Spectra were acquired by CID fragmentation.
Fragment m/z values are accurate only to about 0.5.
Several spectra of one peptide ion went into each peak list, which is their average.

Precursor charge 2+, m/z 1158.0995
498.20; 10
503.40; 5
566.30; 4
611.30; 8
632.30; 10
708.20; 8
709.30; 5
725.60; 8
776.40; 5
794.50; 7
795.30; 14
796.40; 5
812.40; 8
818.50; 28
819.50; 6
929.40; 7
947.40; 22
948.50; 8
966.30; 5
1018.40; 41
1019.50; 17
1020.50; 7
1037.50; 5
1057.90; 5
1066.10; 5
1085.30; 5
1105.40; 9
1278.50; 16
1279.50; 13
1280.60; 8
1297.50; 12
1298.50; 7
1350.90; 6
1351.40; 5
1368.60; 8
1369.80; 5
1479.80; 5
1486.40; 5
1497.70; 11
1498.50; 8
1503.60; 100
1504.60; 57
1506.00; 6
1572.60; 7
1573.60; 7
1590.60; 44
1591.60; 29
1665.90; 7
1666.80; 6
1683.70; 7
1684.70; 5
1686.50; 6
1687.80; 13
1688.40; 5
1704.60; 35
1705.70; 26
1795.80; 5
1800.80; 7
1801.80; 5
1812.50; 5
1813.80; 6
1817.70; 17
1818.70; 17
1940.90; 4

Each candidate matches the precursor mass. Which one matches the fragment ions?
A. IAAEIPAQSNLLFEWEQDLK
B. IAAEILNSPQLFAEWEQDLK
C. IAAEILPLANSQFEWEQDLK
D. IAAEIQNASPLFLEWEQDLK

B, that is, IAAEILNSPQLFAEWEQDLK. b and y ions with a match: 14 for A, 23 for B, 16 for C and 15 for D.

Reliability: very high
Annotation: 498.20 = b5, 503.40 = y4, 611.30 = b6, 632.30 = y5, 708.20 = b7-NH3, 709.30 = b7-NH3 iso1, 725.60 = b7, 794.50 = b8-H2O, 795.30 = b8-NH3, 796.40 = b8-NH3 iso1, 812.40 = b8, 818.50 = y6, 819.50 = y6 iso1, 929.40 = y7-H2O, 947.40 = y7, 948.50 = y7 iso1, 1018.40 = y8, 1037.50 = b10, 1066.10 = y18++, 1278.50 = y10, 1279.50 = y10 iso1, 1297.50 = b12, 1298.50 = b12 iso1, 1368.60 = b13, 1479.80 = b14-H2O, 1497.70 = b14, 1498.50 = b14 iso1, 1503.60 = y12, 1504.60 = y12 iso1, 1572.60 = y13-H2O, 1590.60 = y13, 1591.60 = y13 iso1, 1665.90 = b15-H2O, 1683.70 = b15, 1684.70 = b15 iso1, 1687.80 = y14-NH3, 1704.60 = y14, 1705.70 = y14 iso1, 1795.80 = b16-NH3, 1800.80 = y15-NH3, 1801.80 = y15-NH3 iso1, 1817.70 = y15, 1818.70 = y15 iso1, 1940.90 = b17